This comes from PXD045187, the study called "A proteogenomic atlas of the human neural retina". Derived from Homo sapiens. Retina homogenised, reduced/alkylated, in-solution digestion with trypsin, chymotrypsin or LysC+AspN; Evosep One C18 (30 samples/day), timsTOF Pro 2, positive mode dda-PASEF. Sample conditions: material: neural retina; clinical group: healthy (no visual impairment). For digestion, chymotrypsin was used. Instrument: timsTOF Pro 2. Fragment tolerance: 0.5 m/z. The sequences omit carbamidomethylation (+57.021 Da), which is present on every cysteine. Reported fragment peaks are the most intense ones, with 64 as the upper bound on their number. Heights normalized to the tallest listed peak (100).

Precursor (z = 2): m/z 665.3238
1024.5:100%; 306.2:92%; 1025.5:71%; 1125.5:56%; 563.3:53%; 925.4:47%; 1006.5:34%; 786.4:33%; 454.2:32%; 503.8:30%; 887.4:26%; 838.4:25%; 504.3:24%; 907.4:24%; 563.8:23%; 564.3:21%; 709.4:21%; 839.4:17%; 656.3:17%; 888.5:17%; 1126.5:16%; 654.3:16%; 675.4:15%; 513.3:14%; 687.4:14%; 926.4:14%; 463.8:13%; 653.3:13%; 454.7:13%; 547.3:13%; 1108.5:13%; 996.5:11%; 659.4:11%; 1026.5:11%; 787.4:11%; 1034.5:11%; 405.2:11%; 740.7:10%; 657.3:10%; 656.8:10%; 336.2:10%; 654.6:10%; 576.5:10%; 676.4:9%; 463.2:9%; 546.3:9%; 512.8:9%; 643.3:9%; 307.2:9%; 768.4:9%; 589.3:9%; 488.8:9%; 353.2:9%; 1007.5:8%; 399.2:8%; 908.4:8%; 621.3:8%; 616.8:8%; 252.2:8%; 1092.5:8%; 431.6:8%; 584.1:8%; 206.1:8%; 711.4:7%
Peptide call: THPPLYESVTW, very strong
From protein: Carbonic anhydrase 1 (CA1, P00915); Protein positions: 200-210; Protein's organism: Homo sapiens; Neutral mass: 1328.633 Da; Order taken from the database: T1-P3, P4-L5
Identified fragments:
306.2	y2
336.2	b3
405.2	y3
546.3	b5
563.3	b10(2+)
621.3	y5
656.3	prec-H2O(2+)
709.4	b6
838.4	b7
839.4	b7 iso1
907.4	b8-H2O
908.4	b8-H2O iso1
925.4	b8
926.4	b8 iso1
996.5	a9
1006.5	b9-H2O
1007.5	b9-H2O iso1
1024.5	b9
1025.5	b9 iso1
1125.5	b10
1126.5	b10 iso1